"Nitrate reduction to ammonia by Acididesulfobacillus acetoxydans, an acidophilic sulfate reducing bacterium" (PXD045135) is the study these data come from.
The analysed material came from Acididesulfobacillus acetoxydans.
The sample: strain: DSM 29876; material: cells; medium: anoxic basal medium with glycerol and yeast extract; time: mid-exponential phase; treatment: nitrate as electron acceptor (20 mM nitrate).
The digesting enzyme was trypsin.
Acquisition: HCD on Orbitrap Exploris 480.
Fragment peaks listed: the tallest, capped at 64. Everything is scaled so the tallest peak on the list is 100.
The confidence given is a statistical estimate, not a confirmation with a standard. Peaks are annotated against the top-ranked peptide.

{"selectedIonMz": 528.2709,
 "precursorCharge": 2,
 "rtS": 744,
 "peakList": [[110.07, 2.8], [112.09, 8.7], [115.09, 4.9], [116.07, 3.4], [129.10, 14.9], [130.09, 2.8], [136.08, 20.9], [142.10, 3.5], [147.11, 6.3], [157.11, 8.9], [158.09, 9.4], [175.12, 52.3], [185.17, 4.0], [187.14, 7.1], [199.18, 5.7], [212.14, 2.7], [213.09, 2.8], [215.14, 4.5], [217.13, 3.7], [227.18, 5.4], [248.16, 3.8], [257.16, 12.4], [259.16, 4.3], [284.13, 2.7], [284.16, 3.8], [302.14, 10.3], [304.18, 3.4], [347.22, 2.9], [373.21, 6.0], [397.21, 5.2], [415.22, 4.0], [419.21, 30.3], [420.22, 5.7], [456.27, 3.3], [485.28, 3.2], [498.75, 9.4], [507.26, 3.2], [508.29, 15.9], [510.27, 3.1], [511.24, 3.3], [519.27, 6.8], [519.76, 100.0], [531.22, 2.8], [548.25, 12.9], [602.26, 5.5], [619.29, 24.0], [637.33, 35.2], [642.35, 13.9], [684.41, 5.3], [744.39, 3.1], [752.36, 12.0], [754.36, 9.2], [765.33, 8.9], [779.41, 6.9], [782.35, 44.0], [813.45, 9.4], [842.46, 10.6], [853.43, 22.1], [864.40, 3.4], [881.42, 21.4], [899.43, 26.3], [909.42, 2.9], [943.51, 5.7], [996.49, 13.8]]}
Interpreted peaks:
- immonium R-NH3, 112.09
- immonium Y, 136.08
- y1-H2O, 157.11
- y1-NH3, 158.09
- y1, 175.12
- y2-NH3, 257.16
- b2, 304.18
- b3, 419.21
- y4, 508.29
- precursor-H2O^2, 519.27
- precursor-NH3^2, 519.76
- b4-NH3, 531.22
- b4, 548.25
- b5-NH3, 602.26
- b5, 619.29
- y5, 637.33
- y6, 752.36
- a6, 754.36
- b6-NH3, 765.33
- b6, 782.35
- a7, 853.43
- b7-NH3, 864.40
- b7, 881.42
- y7, 899.43
Peptide matches: {"RFDEAYVR": "very strong, 99%"}
Elemental formula: C47H70N14O14 | Measured neutral mass: 1054.527 Da | Order taken from the database: none